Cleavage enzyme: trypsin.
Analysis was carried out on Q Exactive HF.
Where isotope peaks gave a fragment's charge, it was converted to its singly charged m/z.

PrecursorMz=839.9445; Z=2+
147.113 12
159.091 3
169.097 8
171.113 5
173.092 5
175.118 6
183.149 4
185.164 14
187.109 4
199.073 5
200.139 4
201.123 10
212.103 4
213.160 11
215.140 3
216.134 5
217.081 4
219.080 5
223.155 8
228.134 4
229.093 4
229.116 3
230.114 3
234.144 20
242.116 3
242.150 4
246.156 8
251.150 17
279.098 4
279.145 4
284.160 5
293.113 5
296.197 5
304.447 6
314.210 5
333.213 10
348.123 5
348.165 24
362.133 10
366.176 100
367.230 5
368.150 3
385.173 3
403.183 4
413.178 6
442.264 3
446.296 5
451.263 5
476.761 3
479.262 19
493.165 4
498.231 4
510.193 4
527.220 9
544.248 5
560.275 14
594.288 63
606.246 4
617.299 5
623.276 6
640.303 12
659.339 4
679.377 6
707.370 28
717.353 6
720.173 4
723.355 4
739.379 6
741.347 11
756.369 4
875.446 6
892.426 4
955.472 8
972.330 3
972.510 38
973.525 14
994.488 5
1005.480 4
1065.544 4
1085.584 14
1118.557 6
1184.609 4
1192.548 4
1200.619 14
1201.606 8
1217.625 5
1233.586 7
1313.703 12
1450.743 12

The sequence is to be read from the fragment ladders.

The precursor at m/z 839.9445, charge 2+, has a neutral mass of 1677.874 Da.

y-ion series, C-terminus onward, starting at 19.018 (water plus a proton):
y1 147.113: +128.095 = K
y2 234.144: +87.031 = S
y3 333.213: +99.069 = V
y4 446.296: +113.083 = L/I
y? 875.446: +429.150 = residues not identified by this step
y? 972.510: +97.064 = P
y? 1085.584: +113.074 = L/I
y? 1200.619: +115.035 = D
y? 1313.703: +113.084 = L/I
Remainder from the last y ion to MH+: 365.18 = residues not identified by this step

b ladder as read from the N-terminus, with a proton (1.007) as the base:
b2 229.116: +228.109 = a gap, perhaps D + L/I, or E + V, or M + P
b3 366.176: +137.060 = H
b4 479.262: +113.086 = L/I
b5 594.288: +115.026 = D
b6 707.370: +113.082 = L/I
b? 1233.586: +526.216 = residues not identified by this step

Sequence with mass gaps: [228.109 Da]HLDLP[429.150 Da]LVSK. L = Leu or Ile.

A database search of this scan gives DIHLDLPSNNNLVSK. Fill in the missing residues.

Gap 228.109 -> DI (228.111)
Gap 429.150 -> SNNN (429.161)
The peptide's calculated mass is 1677.869 Da.

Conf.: 0.99
Annotated peaks:
y1	147.11
y2	234.14
y3	333.21
y4	446.30
y8	875.45
y9	972.51
y10	1085.58
y11	1200.62
y12	1313.70
b2	229.12
b3	366.18
b4	479.26
b5	594.29
b6	707.37
b10^2	560.28
b11	1233.59
b11^2	617.30
y2-H2O	216.13
y9-NH3	955.47
b3-H2O	348.17
a2	201.12
a4	451.26
a6	679.38
internal VS-H2O	169.10
internal LV-CO	185.16
internal VS	187.11
internal NL-CO	200.14
internal LV	213.16
internal IH-CO	223.16
internal NL	228.13
internal NN	229.09
internal IH	251.15
internal PSNN	413.18
internal PSNNN	527.22
internal PSNNNL	640.30